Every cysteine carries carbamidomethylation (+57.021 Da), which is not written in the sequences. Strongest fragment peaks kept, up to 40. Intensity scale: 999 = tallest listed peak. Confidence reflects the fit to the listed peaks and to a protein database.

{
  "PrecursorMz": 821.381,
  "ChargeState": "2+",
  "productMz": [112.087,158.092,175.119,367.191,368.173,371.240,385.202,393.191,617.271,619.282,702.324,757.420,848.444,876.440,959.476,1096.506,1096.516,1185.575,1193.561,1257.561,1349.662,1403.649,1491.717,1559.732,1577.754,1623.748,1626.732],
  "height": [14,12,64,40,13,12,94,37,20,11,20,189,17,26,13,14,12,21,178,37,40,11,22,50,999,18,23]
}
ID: MPRPPPAEM(+15.99)PESMR
ID confidence: 90%
Elemental formula: C68H112N20O21S3
Calculated mass: 1640.7473 Da
Intensity explained: 33%
Bond coverage: 5 of 13
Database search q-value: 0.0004
Neutral mass: 1640.747 Da
Stretches of unproven order: M1-R3, P4-E8, P10-E11, S12-M13
Fragment ions: 1193.561 = y11-CH4SO | 385.202 = b3 | 175.119 = y1 | 1349.662 = y12-CH4SO | 367.191 = b3-H2O | 1257.561 = y11 | 393.191 = y3 | 876.440 = b8 | 1185.575 = b11-CH4SO | 702.324 = y6-CH4SO | 848.444 = a8 | 112.087 = imm(R-NH3) | 1096.506 = y10-CH4SO | 368.173 = b3-NH3 | 959.476 = b9-CH4SO | 158.092 = y1-NH3 | 619.282 = y5 | 1403.649 = b13-CH4SO

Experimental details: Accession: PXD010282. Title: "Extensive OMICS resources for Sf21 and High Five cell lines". The study covers Spodoptera frugiperda and Trichoplusia ni. Recorded for this sample: strain: Sf21; material: cells; extract: tryptic peptides, high pH reversed-phase prefractionated; method: MaxQuant Andromeda peak list, HCD FTMS. Cleavage enzyme: trypsin. Charge deconvolution was applied to those fragments whose charge was readable.